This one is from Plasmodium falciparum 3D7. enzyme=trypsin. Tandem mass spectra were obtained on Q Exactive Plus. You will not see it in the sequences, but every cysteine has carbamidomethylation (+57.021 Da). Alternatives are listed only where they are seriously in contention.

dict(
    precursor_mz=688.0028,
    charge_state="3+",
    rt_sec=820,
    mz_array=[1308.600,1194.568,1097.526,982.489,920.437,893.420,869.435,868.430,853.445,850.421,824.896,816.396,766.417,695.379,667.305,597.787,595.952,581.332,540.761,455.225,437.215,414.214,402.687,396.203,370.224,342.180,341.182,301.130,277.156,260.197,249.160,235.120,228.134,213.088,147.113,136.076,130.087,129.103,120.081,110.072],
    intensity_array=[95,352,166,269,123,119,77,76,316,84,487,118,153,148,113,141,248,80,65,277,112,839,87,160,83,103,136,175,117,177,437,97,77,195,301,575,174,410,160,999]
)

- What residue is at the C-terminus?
  Lysine (K).

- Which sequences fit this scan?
  IYHPDKNPDESANSSFIK (99%)

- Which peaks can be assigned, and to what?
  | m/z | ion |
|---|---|
| 147.113 | y1 +K |
| 260.197 | y2 +I |
| 581.332 | y5 +SSF |
| 695.379 | y6 +N |
| 766.417 | y7 +A |
| 853.445 | y8 +S |
| 982.489 | y9 +E |
| 1194.568 | y11 +PD |
| 597.787 | y11^2 |
| 1308.600 | y12 +N |
| 824.896 | y15^2 +PDK |
| 893.420 | y16^2 +H |
| 595.952 | y16^3 |
| 277.156 | b2 +IY |
| 414.214 | b3 +H |
| 868.430 | b7 |
| 540.761 | b9^2 +PD |
| 129.103 | y1-H2O |
| 130.087 | y1-NH3 |
| 396.203 | b3-H2O |
| 850.421 | b7-H2O |
| 249.160 | a2 |
| 213.088 | internal PD |
| 235.120 | internal HP |
| 301.130 | internal YH |
| 341.182 | internal PDK |
| 455.225 | internal PDKN |
| 667.305 | internal PDKNPD |
| 110.072 | imm H |
| 120.081 | imm F |
| 136.076 | imm Y |
| 869.435 | b7 M+1 |